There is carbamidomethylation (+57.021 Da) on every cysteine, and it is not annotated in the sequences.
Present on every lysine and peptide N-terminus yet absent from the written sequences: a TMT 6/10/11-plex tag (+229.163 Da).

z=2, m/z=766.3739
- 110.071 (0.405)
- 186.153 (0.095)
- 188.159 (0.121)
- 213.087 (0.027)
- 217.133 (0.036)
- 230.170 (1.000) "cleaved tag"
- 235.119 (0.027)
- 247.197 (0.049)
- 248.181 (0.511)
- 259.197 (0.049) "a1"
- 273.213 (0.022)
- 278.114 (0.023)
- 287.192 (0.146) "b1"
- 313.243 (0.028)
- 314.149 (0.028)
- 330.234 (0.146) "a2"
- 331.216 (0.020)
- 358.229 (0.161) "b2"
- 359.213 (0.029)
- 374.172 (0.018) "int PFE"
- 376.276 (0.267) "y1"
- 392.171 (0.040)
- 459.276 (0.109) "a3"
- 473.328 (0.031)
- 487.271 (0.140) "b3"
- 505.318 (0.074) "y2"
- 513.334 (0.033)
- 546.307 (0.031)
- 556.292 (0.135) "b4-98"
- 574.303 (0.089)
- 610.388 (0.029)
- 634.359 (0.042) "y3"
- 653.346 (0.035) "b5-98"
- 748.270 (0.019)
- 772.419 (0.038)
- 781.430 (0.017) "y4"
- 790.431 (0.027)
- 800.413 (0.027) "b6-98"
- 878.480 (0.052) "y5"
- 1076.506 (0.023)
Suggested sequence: GAES[+79.9663]PFEEK 99%
Mods: phosphorylation on S4
Chemical formula: C59[13C]8H105N12[15N]2O24P
Explained intensity: 58%
Protein: Microtubule-associated protein 1B (MAP1B, P46821)
Organism: Homo sapiens

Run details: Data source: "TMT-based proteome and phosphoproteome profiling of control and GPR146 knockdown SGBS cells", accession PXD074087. Sample species: Homo sapiens. Experimental condition: strain: SGBS; material: preadipocyte cells; extract: TiO2-enriched phosphopeptides; multiplexed conditions: control and GPR146 knockdown, 3 replicates each. The proteins underwent trypsin digestion. Peptides were fragmented with HCD and the spectra were recorded on Orbitrap Fusion Lumos.